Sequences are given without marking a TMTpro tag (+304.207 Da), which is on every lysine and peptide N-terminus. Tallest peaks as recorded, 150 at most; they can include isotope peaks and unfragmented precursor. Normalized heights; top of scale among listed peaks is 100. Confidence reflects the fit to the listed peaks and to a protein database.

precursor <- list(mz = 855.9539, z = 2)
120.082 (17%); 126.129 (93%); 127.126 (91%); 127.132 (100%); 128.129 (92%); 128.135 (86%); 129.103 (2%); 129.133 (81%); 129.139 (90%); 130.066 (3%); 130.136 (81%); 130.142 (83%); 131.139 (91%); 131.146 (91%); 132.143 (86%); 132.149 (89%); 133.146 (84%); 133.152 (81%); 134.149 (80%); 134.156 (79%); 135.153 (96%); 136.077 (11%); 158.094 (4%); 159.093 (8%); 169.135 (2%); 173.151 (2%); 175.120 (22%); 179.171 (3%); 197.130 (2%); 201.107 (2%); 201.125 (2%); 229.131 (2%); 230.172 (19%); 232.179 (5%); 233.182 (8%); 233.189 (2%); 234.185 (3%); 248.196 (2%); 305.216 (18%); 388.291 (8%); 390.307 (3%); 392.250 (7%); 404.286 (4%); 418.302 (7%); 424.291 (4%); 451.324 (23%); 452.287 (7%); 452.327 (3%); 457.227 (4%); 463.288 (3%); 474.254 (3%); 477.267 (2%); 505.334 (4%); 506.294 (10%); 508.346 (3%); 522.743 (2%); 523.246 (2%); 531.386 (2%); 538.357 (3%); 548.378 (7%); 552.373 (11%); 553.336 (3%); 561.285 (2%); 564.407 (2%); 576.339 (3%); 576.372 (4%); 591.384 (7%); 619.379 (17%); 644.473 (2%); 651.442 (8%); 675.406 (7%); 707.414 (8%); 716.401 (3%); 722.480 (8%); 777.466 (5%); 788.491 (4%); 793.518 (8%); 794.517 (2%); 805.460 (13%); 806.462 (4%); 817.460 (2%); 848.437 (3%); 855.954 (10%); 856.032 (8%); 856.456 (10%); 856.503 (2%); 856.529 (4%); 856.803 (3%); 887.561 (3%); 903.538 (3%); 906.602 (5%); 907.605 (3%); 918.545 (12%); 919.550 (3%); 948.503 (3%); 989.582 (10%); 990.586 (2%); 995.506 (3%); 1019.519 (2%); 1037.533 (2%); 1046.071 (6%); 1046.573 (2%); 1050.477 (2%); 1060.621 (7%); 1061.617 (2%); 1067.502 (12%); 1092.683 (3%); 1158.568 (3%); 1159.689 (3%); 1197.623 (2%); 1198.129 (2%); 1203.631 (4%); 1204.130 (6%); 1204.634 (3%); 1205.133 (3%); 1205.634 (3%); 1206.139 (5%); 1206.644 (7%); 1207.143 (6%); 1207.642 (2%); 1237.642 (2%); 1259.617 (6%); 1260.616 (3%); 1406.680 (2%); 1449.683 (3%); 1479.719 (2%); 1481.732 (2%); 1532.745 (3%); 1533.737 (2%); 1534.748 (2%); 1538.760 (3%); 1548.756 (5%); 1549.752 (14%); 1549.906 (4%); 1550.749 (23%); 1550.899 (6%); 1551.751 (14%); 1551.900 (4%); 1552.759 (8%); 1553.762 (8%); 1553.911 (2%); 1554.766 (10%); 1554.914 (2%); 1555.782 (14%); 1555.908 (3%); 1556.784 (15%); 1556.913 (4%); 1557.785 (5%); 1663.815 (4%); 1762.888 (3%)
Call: FTYFSSLSPMAR [high]
Monoisotopic mass: 1709.8772 Da | Share of listed intensity explained: 75% | Bond coverage: 8 of 11 | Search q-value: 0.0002 | Organism: Mus musculus | Measured neutral mass: 1709.893 Da
Identified fragments:
- 175.120: y(1)
- 474.254: y(4)
- 561.285: y(5)
- 848.437: y(8)
- 995.506: y(9)
- 1158.568: y(10)
- 1259.617: y(11)
- 452.287: b(1)
- 553.336: b(2)
- 716.401: b(3)
- 1037.533: b(6)
- 1237.642: b(8)
- 158.094: y(1)-NH3
- 229.131: y(2)-NH3
- 457.227: y(4)-NH3
- 1019.519: b(6)-H2O
- 424.291: a(1)
- 855.954: parent++
- 120.082: imm. F
- 136.077: imm. Y
- 305.216: whole tag
- 126.129: reporter ion
- 127.126: reporter ion
- 127.132: reporter ion
- 128.129: reporter ion
- 128.135: reporter ion
- 129.133: reporter ion
- 129.139: reporter ion
- 130.136: reporter ion
- 130.142: reporter ion
- 131.139: reporter ion
- 131.146: reporter ion
- 132.143: reporter ion
- 132.149: reporter ion
- 133.146: reporter ion
- 133.152: reporter ion
- 134.149: reporter ion
- 134.156: reporter ion
- 135.153: reporter ion
- 856.456: parent++ isotope
- 1260.616: y(11) isotope
Looks chimeric with: SNIWLAAVTK (2+), giving y(1) 451.324, b(2) 506.294, y(2) 552.373, b(3) 619.379, y(3) 651.442, y(4) 722.480, y(5) 793.518, b(4) 805.460, y(6) 906.602, b(5) 918.545, b(6) 989.582, b(7) 1060.621, y(7) 1092.683, b(8) 1159.689

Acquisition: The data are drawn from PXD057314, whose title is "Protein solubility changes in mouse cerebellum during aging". Material from Mus musculus was analysed. Sample details: run type: fraction series; material: cerebellum; fraction: 42. Protease for the digest: trypsin. These are HCD spectra acquired on Orbitrap Exploris 480.